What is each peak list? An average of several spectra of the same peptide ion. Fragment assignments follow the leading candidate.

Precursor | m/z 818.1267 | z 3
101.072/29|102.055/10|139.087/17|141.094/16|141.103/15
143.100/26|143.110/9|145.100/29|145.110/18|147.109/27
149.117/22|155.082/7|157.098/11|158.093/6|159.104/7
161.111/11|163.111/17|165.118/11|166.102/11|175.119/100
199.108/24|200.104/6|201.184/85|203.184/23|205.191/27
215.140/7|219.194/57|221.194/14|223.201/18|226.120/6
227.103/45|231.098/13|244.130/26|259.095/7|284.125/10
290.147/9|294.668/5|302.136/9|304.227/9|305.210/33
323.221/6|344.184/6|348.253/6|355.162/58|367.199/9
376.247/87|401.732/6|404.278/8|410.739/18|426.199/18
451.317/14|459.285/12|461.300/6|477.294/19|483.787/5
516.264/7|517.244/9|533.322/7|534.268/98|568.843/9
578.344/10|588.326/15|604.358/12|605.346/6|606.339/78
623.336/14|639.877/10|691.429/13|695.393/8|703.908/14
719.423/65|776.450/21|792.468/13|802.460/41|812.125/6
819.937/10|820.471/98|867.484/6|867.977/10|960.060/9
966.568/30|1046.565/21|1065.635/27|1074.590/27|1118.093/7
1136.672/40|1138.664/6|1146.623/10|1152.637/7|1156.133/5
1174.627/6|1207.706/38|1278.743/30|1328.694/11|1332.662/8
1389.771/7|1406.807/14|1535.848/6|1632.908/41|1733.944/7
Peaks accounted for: 175.119: y1, 290.147: y2, 534.268: y4, 966.568: y5, 483.787: y5++, 1065.635: y6, 533.322: y6++, 1136.672: y7, 568.843: y7++, 1207.706: y8, 604.358: y8++, 1278.743: y9, 639.877: y9++, 1406.807: y10, 703.908: y10++, 1535.848: y11, 1632.908: y12, 1733.944: y13, 867.484: y13++, 376.247: b1, 477.294: b2, 606.339: b3, 719.423: b4, 820.471: b5, 1046.565: b7, 1174.627: b8, 960.060: b13++, 158.093: y1-NH3, 516.264: y4-H2O, 517.244: y4-NH3, 1389.771: y10-NH3, 695.393: y10-NH3++, 459.285: b2-H2O, 588.326: b3-H2O, 802.460: b5-H2O, 348.253: a1, 578.344: a3, 691.429: a4, 792.468: a5, 1146.623: a8, 812.125: prec-H2O+++, 199.108: int(TP), 200.104: int(QA), 215.140: int(LT), 227.103: int(PE), 231.098: int(TE), 344.184: int(TEL), 355.162: int(PEQ), 426.199: int(PEQA), 101.072: immonium Q, 102.055: immonium E, 305.210: tag ion, 867.977: y13++ 13C
Sequence: [iTRAQ8plex]-ATELTPEQAAAVK[iTRAQ8plex]PFDR
Confidence in the match: almost certain, 99%
Formula: C95[13C]14H178N28[15N]2O33; Theoretical neutral mass: 2451.3583 Da; Share of listed intensity explained: 64%; Backbone bonds with an ion: 15 of 16; Protein: Protein YdgH (ydgH, P76177); Residues: 23-39

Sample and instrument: Organism: Escherichia coli. The peptide ions were fragmented by HCD.